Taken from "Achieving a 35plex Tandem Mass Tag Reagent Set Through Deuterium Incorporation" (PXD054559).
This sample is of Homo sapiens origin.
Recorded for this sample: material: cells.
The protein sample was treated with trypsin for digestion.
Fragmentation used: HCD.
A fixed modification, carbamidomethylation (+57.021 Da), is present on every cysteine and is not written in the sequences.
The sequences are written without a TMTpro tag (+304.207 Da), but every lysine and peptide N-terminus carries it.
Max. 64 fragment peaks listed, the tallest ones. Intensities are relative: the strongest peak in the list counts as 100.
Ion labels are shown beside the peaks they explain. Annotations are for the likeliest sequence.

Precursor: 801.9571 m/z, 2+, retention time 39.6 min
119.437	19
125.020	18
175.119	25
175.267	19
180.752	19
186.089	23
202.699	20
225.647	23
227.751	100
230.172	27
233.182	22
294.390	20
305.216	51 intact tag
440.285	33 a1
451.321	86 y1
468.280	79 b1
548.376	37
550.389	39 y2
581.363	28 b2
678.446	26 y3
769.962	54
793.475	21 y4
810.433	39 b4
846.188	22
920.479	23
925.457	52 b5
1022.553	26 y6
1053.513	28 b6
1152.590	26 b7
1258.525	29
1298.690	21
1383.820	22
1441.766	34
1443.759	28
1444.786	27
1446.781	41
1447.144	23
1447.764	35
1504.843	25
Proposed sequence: YLNDDQVK
Confidence in the match: firm, 99%
Mods: only the fixed ones
Formula: C59[13C]14H117N13[15N]4O22
Explained intensity: 41%
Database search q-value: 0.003
From protein: Splicing factor U2AF 65 kDa subunit (U2AF2, P26368)
Species: Homo sapiens
Observed mass: 1601.900 Da
Specificity: one end was not made by the enzyme